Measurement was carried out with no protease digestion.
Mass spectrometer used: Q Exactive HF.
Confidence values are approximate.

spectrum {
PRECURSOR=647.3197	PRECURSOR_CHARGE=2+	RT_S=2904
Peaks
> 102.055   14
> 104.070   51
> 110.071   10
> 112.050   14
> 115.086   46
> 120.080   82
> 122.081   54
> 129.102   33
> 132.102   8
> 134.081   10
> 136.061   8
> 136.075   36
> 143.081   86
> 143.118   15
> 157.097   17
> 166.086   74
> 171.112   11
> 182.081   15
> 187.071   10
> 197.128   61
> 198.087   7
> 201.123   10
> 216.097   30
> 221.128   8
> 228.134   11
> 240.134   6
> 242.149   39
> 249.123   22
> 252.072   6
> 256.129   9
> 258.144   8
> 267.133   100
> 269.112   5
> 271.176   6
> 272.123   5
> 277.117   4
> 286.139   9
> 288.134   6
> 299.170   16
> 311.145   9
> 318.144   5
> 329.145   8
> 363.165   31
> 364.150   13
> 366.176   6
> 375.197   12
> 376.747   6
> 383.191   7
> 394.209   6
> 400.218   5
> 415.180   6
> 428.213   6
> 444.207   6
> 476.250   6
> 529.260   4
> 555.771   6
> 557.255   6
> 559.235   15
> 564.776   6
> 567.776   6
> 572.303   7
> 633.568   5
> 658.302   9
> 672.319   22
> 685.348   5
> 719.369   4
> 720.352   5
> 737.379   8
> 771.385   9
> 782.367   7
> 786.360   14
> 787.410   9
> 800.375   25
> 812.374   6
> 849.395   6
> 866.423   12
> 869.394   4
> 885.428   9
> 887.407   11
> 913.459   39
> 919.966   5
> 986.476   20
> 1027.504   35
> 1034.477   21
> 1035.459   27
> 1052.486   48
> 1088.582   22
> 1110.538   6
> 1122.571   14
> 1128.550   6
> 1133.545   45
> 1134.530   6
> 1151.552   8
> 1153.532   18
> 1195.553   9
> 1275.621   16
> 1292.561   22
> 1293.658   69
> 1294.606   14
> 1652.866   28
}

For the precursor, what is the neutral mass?
Neutral mass = 2 × (m/z − 1.00728) = 1292.625 Da.

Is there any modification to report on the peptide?
No, nothing to report.

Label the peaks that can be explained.
166.086 y1 +F; 267.133 y2 +T; 737.379 y6; 866.423 y7 +E; 1052.486 y9 +GE; 1151.552 y10 +V; 143.081 b2 +AA; 242.149 b3 +V; 299.170 b4 +G; 428.213 b5 +E; 557.255 b6 +E; 685.348 b7 +K; 800.375 b8 +D; 913.459 b9 +I; 1027.504 b10 +N; 1128.550 b11 +T; 564.776 b11²⁺; 249.123 y2-H2O; 363.165 y3-H2O; 364.150 y3-NH3; 476.250 y4-H2O; 719.369 y6-H2O; 720.352 y6-NH3; 849.395 y7-NH3; 1034.477 y9-H2O; 1035.459 y9-NH3; 1133.545 y10-H2O; 1134.530 y10-NH3; 782.367 b8-H2O; 1110.538 b11-H2O; 555.771 b11-H2O²⁺; 115.086 a2; 271.176 a4; 400.218 a5; 529.260 a6; 129.102 VG-CO internal; 143.118 AV-CO internal; 157.097 VG internal; 171.112 AV internal; 187.071 GE internal; 198.087 NT-H2O internal; 216.097 NT internal; 228.134 IN internal; 240.134 EK-H2O internal; 258.144 EK internal; 286.139 VGE internal; 415.180 VGEE internal; 444.207 GEEK internal; 102.055 immonium E; 120.080 immonium F

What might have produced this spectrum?
- AAVGEEKDINTF [99%]

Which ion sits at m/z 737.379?
Ion y6 is the peak at m/z 737.379: the last 6 residues (KDINTF), charge 1+.

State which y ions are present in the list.
y1, y2, y6, y7, y9 and y10.

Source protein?
Proliferation marker protein Ki-67 (MKI67, P46013, Homo sapiens), residues 1909 to 1920.